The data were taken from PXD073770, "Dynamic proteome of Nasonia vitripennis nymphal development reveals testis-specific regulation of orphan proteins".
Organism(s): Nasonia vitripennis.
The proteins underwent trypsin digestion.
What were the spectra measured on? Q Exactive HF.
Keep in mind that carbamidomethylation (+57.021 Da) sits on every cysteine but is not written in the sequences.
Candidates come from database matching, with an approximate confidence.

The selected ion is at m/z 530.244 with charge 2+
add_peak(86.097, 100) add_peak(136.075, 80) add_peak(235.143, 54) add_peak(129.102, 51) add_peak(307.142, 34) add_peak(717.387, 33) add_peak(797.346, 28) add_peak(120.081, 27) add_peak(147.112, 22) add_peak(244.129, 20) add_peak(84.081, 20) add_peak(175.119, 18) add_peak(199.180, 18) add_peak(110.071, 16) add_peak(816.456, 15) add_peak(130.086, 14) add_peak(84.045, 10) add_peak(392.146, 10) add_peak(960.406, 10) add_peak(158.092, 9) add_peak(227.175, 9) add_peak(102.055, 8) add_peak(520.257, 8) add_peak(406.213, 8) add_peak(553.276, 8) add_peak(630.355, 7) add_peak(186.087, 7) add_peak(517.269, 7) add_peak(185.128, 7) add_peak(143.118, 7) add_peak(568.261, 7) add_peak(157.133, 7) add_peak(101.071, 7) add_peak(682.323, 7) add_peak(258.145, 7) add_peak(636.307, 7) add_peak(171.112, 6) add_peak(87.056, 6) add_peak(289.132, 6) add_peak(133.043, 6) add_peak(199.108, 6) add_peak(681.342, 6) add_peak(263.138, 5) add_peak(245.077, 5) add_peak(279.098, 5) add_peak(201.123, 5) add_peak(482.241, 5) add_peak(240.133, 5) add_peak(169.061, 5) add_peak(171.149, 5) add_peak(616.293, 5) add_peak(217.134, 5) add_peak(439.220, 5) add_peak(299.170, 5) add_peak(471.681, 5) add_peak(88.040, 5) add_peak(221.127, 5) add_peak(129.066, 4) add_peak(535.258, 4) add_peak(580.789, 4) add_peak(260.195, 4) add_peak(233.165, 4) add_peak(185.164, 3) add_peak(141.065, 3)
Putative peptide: VYDEFVCK
Confidence: high
Other candidates: none in contention
Mods: only the fixed ones
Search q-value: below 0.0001
Protein: Aldehyde dehydrogenase domain-containing protein (100117954, A0A7M7TBB3)
Residues: 321-328
Observed mass: 1058.473 Da
Fragment ions: immonium E-H2O at 84.045, immonium K-NH3 at 84.081, immonium D at 88.040, immonium E at 102.055, immonium F at 120.081, y(1)-H2O at 129.102, y(1)-NH3 at 130.086, immonium C(cam) at 133.043, immonium Y at 136.075, y(1) at 147.112, a(2) at 235.143, b(2) at 263.138, y(2)-H2O at 289.132, y(2) at 307.142, internal DEF at 392.146, y(3) at 406.213, y(4) at 553.276, y(5) at 682.323, y(6) at 797.346, y(7) at 960.406